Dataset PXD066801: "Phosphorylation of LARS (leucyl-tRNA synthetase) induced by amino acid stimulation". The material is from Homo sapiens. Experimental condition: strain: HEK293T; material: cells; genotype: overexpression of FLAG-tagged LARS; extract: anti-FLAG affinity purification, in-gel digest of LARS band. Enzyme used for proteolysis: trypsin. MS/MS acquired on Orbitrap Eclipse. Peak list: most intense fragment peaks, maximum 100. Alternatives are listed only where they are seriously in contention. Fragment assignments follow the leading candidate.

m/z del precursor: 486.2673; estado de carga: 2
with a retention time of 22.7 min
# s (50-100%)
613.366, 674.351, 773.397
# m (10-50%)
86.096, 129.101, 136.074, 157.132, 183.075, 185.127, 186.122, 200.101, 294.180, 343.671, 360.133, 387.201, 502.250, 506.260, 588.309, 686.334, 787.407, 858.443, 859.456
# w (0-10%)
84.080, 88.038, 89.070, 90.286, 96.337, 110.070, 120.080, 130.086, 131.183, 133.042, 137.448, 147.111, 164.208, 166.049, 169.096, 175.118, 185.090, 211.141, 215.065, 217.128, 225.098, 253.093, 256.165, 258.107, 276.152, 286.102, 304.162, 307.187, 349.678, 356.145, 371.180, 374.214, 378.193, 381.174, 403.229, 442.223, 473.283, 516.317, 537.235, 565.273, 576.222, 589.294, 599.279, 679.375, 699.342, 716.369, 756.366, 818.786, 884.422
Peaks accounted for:
175.118	y1
374.214	y3
473.283	y4
588.309	y5
716.369	y6
787.407	y7
858.443	y8
185.127	b2
256.165	b3
699.342	y6-NH3
349.678	y6-H2O^2
157.132	a2
86.096	Imm-L/I
88.038	Imm-D
Interpretation: LAAQDVAQR (confident)
PTMs: none; Chemical formula: C40H70N14O14; Calculated monoisotopic mass: 970.5196 Da; Mass error: +0.5 ppm; Matched intensity: 19%; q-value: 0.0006; Protein: Small ribosomal subunit protein uS11 (RPS14, P62263); Residues: 76-84; Observed mass: 970.520 Da; Residues the ladder does not order: A7-Q8